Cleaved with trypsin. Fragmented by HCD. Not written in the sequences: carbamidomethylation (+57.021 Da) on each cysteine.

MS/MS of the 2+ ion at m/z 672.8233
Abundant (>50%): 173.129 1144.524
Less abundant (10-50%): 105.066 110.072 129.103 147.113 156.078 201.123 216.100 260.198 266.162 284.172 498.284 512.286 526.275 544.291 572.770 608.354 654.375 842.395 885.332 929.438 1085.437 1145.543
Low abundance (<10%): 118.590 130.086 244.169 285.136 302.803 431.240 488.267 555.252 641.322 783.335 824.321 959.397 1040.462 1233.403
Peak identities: y1 +K = 147.11 | y2 +I = 260.20 | y4 +HD = 512.29 | y5 +E = 641.32 | y7 +NS = 842.40 | y8 +S = 929.44 | y10 +SQ = 1144.52 | y10++ = 572.77 | b2 +SI = 201.12 | b10 = 1085.44 | y1-H2O = 129.10 | y1-NH3 = 130.09 | y9-NH3 = 1040.46 | a2 = 173.13 | internal SQ = 216.10 | imm H = 110.07
Potential peptides:
  SISQSNSEHDIK (0.99)
Modified residues: none | Theoretical neutral mass: 1343.6317 Da | Precursor error: +0.2 ppm | Intensity explained: 55% | Neutral mass: 1343.632 Da | Residues the ladder does not order: S1-I2, S3-Q4, N6-S7, H9-D10